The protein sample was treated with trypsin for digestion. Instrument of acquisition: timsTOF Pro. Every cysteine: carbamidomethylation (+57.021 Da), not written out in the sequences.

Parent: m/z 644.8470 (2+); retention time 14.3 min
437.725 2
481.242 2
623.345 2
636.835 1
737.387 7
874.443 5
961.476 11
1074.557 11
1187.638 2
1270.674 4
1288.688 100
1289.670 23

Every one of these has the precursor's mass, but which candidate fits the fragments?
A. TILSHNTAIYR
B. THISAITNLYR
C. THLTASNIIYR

TILSHNTAIYR, choice A. Matched b and y ions per candidate: 8 for A, 2 for B and 1 for C.

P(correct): 0.99
Ion assignments: 437.725 = y7^2, 481.242 = y8^2, 623.345 = y5, 737.387 = y6, 874.443 = y7, 961.476 = y8, 1074.557 = y9, 1187.638 = y10, 1288.688 = precursor